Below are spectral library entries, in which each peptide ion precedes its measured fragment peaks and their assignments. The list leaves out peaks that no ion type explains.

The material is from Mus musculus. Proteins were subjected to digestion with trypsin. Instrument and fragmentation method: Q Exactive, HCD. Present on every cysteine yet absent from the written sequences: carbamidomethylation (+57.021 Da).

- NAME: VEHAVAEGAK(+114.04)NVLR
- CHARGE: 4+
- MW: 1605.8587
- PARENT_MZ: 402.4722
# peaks
• 175.12	68 (y1)
• 201.12	100 (a2)
• 209.10	8 (HA internal)
• 229.12	22 (b2)
• 267.11	8 (EH internal)
• 288.20	73 (y2)
• 366.18	23 (b3)
• 372.23	17 (y5++)
• 387.27	29 (y3)
• 407.75	10 (y6++)
• 436.26	8 (y7++)
• 437.21	45 (b4)
• 484.28	6 (y4-NH3)
• 501.32	74 (y4)
• 536.30	34 (y9++)
• 607.32	16 (b6)
• 743.46	6 (y5)
• 793.38	7 (b8)
• 871.50	9 (y7)
//
Match confidence: 0.99

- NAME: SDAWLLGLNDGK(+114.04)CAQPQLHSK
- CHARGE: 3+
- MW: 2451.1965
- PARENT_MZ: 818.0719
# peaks
• 175.07	4 (a2)
• 203.07	22 (b2)
• 230.13	6 (AW-CO internal)
• 234.14	12 (y2)
• 258.12	22 (AW internal)
• 272.18	10 (WL-CO internal)
• 274.10	32 (b3)
• 284.20	5 (LLG internal)
• 300.17	9 (WL internal)
• 371.20	37 (y3)
• 373.15	6 (DAW internal)
• 432.19	24 (a4)
• 442.17	7 (b4-H2O)
• 460.18	41 (b4)
• 484.29	12 (y4)
• 545.27	18 (a5)
• 555.26	8 (b5-H2O)
• 573.27	30 (b5)
• 658.35	4 (a6)
• 668.34	5 (b6-H2O)
• 684.35	18 (y11++)
• 686.35	7 (b6)
• 691.38	7 (y6-H2O)
• 709.40	100 (y6)
• 741.86	7 (y12++)
• 790.37	6 (y13-NH3++)
• 798.88	17 (y13++)
• 820.43	9 (y7-NH3)
• 837.46	6 (y7)
• 855.42	12 (y14++)
• 874.93	6 (y15-H2O++)
• 875.42	11 (y15-NH3++)
• 883.93	69 (y15++)
• 908.49	16 (y8)
• 931.46	7 (y16-H2O++)
• 931.97	10 (y16-NH3++)
• 940.47	55 (y16++)
• 988.50	7 (y17-NH3++)
• 997.02	31 (y17++)
• 997.52	41 (y17++ isotope)
• 1068.52	28 (y9)
• 1090.05	7 (y18++)
• 1367.69	13 (y11)
//
Match confidence: 0.99

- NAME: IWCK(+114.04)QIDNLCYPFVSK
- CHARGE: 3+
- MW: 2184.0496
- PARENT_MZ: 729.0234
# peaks
• 159.09	39 (imm. W)
• 230.08	10 (DN internal)
• 234.14	40 (y2)
• 245.13	31 (PF internal)
• 272.18	59 (a2)
• 300.17	54 (b2)
• 333.21	10 (y3)
• 344.20	16 (PFV internal)
• 403.18	11 (CK(+114.04) internal)
• 577.34	100 (y5)
• 740.40	53 (y6)
• 830.40	14 (b5)
• 900.42	83 (y7)
• 1013.50	11 (y8)
• 1127.55	13 (y9)
• 1242.59	28 (y10)
//
Match confidence: 0.99

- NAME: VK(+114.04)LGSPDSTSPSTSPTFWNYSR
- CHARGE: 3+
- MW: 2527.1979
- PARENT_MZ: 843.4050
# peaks
• 175.12	4 (y1)
• 185.09	13 (SP internal)
• 199.11	3 (PT internal)
• 213.09	10 (PD internal)
• 262.15	4 (y2)
• 282.11	3 (SPD-H2O internal)
• 300.12	4 (SPD internal)
• 325.19	3 (b2-NH3)
• 342.21	14 (b2)
• 365.14	3 (NYS internal)
• 373.17	8 (STSP internal)
• 406.22	3 (b7++)
• 425.21	3 (y3)
• 440.73	4 (b8-H2O++)
• 455.30	7 (b3)
• 500.28	4 (K(+114.04)LGS internal)
• 534.77	11 (b10-H2O++)
• 535.75	16 (y8++)
• 539.26	14 (y4)
• 579.27	3 (y9++)
• 599.35	20 (b5)
• 620.79	2 (y10-H2O++)
• 712.83	4 (y12-H2O++)
• 713.33	4 (y12-NH3++)
• 721.84	30 (y12++)
• 725.33	28 (y5)
• 756.35	3 (y13-H2O++)
• 765.35	4 (y13++)
• 811.42	8 (b7)
• 872.40	19 (y6)
• 880.44	4 (b8-H2O)
• 898.46	4 (b8)
• 973.45	16 (y7)
• 981.51	4 (b9-H2O)
• 999.50	9 (b9)
• 1052.51	3 (b19++)
• 1068.52	16 (b10-H2O)
• 1070.50	100 (y8)
• 1086.55	33 (b10)
• 1157.53	33 (y9)
• 1258.58	17 (y10)
• 1345.61	18 (y11)
• 1424.65	4 (y12-H2O)
• 1442.67	59 (y12)
• 1529.69	3 (y13)
//
Match confidence: 0.99